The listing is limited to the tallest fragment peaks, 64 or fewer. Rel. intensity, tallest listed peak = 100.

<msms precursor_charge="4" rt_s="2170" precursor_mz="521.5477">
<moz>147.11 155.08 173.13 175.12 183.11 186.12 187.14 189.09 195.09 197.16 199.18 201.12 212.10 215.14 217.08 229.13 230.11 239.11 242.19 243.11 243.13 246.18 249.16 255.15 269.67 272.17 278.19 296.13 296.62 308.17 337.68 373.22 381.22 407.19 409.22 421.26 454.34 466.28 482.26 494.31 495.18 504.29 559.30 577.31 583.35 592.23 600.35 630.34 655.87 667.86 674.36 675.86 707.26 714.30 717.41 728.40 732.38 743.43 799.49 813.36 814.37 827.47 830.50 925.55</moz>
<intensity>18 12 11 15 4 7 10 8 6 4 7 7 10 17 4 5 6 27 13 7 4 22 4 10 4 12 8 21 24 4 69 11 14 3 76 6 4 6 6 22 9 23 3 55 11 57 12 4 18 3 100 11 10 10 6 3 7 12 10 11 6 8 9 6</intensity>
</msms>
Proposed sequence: LKNQVTQLKEQVPGFTPR
Match confidence: near certain
Other contenders: none close
Matched intensity: 35%
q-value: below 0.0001
Protein's organism: Homo sapiens
Measured neutral mass: 2082.162 Da
Stretches of unproven order: L1-K2, N3-V5, T6-L8, K9-Q11, G14-F15
Annotation: y1 (175.12), y2 (272.17), y3 (373.22), y5 (577.31), y6 (674.36), y6^2 (337.68), b2 (242.19), b5 (583.35), b8 (925.55), b11^2 (655.87), y2-NH3 (255.15), y5-H2O (559.30), b4-H2O (466.28)

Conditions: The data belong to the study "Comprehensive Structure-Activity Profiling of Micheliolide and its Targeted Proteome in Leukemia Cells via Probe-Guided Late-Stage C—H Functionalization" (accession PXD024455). Material from Homo sapiens was analysed. The sample: strain: M9-ENL1; material: cell lysate; extract: neutravidin pull-down with biotinylated micheliolide probe. The protein sample was treated with trypsin for digestion. Instrument = Q Exactive Plus; fragmentation = HCD.